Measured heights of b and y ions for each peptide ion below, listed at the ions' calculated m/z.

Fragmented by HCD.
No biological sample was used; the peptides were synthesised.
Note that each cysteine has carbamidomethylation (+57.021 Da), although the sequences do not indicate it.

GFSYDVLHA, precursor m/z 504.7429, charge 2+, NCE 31
205.097/59 b2 | 227.114/85 y2 |
292.129/15 b3 | 340.198/27 y3 |
359.182/3 y6(2+) | 439.266/17 y4 |
554.293/58 y5 | 717.357/37 y6 |
804.389/100 y7

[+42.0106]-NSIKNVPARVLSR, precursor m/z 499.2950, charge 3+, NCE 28
175.119/5 y1 | 244.093/24 b2 |
357.177/3 b3 | 375.235/3 y3 |
399.751/16 y7(2+) | 449.285/13 y8(2+) |
506.307/77 y9(2+) | 511.791/4 b9(2+) |
570.354/100 y10(2+) | 599.315/2 b5 |
626.896/19 y11(2+) | 670.412/28 y12(2+) |
698.383/2 b6

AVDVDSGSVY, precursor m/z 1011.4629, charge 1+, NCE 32
171.113/22 b2 | 182.081/3 y1 |
281.150/7 y2 | 286.140/100 b3 |
385.208/21 b4 | 500.235/19 b5 |
512.235/2 y5 | 587.267/7 b6 |
644.289/6 b7 | 731.321/11 b8 |
830.389/1 b9

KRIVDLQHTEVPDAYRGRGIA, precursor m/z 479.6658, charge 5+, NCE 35
249.182/1 b4(2+) | 285.203/1 b2 |
306.695/3 b5(2+) | 330.866/2 b8(3+) |
359.193/22 y10(3+) | 363.237/3 b6(2+) |
364.549/2 b9(3+) | 396.727/6 y7(2+) |
407.563/4 b10(3+) | 427.266/2 b7(2+) |
432.246/68 y8(2+) | 473.283/10 y5 |
489.759/24 y9(2+) | 495.796/7 b8(2+) |
497.356/1 b4 | 514.599/6 y14(3+) |
538.286/100 y10(2+) | 546.320/3 b9(2+) |
587.820/21 y11(2+) | 589.313/4 b15(3+) |
594.980/2 y16(3+) | 610.841/7 b10(2+) |
612.383/4 b5 | 633.322/6 y17(3+) |
652.341/19 y12(2+) | 660.375/2 b11(2+) |
666.345/1 y18(3+) | 702.865/17 y13(2+) |
725.467/2 b6 | 771.395/6 y14(2+) |
853.525/2 b7

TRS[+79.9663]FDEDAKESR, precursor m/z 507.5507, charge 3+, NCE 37
175.119/12 y1 | 258.156/9 b2 |
260.148/19 y4(2+) | 262.151/49 y2 |
295.666/41 y5(2+) | 344.129/2 b5(2+) |
353.180/9 y6(2+) | 391.194/100 y3 |
417.701/8 y7(2+) | 425.154/3 b3 |
466.163/1 b7(2+) | 519.289/41 y4 |
590.326/25 y5 | 687.250/21 b5 |
705.353/16 y6 | 816.292/9 b6 |
931.319/18 b7 | 949.422/3 y8 |
1002.356/2 b8

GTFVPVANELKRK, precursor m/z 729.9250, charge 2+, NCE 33
147.113/11 y1 | 306.145/15 b3 |
429.761/4 y7(2+) | 431.309/4 y3 |
479.296/3 y8(2+) | 527.822/41 y9(2+) |
577.356/3 y10(2+) | 787.478/6 y6 |
858.516/6 y7 | 957.584/5 y8 |
1054.637/100 y9 | 1153.705/4 y10

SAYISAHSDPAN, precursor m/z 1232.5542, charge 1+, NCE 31
301.151/11 y3 | 322.140/17 b3 |
416.178/6 y4 | 435.224/7 b4 |
522.256/5 b5 | 593.293/9 b6 |
640.269/47 y6 | 711.306/15 y7 |
730.352/34 b7 | 798.338/18 y8 |
817.384/32 b8 | 911.422/6 y9 |
932.411/100 b9 | 1029.464/5 b10 |
1074.485/5 y10 | 1100.501/16 b11

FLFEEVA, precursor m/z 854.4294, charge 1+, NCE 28
189.123/4 y2 | 261.160/18 b2 |
318.166/5 y3 | 408.228/18 b3 |
447.209/8 y4 | 537.271/32 b4 |
594.277/13 y5 | 666.313/90 b5 |
765.382/100 b6

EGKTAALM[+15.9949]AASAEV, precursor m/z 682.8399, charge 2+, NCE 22
118.086/4 y1 | 247.129/25 y2 |
315.166/3 b3 | 318.166/12 y3 |
405.198/16 y4 | 409.707/1 b8(2+) |
416.214/3 b4 | 445.226/7 b9(2+) |
476.235/6 y5 | 480.745/15 b10(2+) |
487.251/9 b5 | 524.261/12 b11(2+) |
547.272/10 y6 | 558.288/10 b6 |
559.779/13 b12(2+) | 624.300/100 b13(2+) |
671.372/15 b7 | 694.308/12 y7 |
807.392/6 y8 | 818.408/9 b8 |
878.429/3 y9 | 889.445/7 b9 |
960.482/21 b10 | 1047.514/10 b11 |
1118.551/19 b12 | 1247.594/3 b13

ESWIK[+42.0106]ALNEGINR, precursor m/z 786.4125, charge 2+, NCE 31
175.119/5 y1 | 217.082/2 b2 |
289.162/9 y2 | 402.246/2 y3 |
403.161/20 b3 | 459.267/19 y4 |
516.245/5 b4 | 528.793/3 y9(2+) |
585.336/4 y10(2+) | 588.310/10 y5 |
686.351/3 b5 | 702.353/36 y6 |
757.388/3 b6 | 815.437/46 y7 |
870.472/1 b7 | 886.474/100 y8 |
1056.580/95 y9 | 1169.664/29 y10 |
1355.743/3 y11